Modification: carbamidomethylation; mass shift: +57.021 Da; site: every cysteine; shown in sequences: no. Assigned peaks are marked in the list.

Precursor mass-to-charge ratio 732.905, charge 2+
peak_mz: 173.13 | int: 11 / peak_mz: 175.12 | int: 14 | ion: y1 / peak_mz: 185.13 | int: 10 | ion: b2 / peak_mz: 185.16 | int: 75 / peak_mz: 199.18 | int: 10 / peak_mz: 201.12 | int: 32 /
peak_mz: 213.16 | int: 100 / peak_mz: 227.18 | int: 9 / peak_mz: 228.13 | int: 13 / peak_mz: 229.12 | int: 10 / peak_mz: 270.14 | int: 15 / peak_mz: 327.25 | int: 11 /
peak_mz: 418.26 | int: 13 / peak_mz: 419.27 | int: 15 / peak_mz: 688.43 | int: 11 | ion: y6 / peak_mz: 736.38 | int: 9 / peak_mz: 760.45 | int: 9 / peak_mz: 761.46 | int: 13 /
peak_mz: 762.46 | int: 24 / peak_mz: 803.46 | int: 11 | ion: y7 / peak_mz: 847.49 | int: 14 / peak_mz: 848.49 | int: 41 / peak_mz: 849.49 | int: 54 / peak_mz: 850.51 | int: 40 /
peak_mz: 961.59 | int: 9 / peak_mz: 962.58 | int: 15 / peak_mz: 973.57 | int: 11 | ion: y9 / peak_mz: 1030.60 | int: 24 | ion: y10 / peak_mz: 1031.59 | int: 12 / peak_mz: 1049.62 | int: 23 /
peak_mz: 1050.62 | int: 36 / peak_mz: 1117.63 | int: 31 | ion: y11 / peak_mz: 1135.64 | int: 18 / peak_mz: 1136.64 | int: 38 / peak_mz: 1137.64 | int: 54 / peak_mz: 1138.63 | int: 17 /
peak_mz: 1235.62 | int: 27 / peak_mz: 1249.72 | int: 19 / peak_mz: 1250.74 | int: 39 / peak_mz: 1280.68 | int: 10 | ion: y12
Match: LAYSGGLDTSIIVR
Estimated confidence: highly likely, 90%
PTMs: none
Explained intensity: 13%
Cleavages seen: 7 of 13
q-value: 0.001
Source protein: Argininosuccinate synthase (argG, O67213)
Protein's organism: Aquifex aeolicus
Measured neutral mass: 1463.795 Da

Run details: Sampled organism(s): Aquifex aeolicus. Protein cleavage by trypsin. For these measurements the instrument was Q Exactive and fragmentation was done by HCD.